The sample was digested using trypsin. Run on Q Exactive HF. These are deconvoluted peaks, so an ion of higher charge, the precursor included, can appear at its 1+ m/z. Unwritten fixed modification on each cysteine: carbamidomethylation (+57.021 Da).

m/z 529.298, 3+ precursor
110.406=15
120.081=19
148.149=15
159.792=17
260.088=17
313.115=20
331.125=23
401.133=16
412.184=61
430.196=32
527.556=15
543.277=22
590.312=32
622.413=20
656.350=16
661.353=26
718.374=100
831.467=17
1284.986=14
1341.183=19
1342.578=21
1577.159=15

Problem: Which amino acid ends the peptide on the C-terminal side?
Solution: Lysine, K.

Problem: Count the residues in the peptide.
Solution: Residues: 16.

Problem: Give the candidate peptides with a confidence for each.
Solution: {"DNTVIIVLGASGDLAK": 0.99}

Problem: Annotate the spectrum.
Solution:
  260.088 int(SGD)
  313.115 b3-18
  331.125 b3
  412.184 b4-18
  430.196 b4
  543.277 b5
  590.312 y6
  656.350 b6
  661.353 y7
  718.374 y8
  831.467 y9

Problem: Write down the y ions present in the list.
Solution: y6, y7, y8 and y9.

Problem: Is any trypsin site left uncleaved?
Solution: None.

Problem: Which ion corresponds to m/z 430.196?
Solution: m/z 430.196 is due to b4, that is, the first 4 residues (DNTV), charge 1+.

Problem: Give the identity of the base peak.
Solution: mz=718.374; ion=y8; description=the last 8 residues (GASGDLAK), charge 1+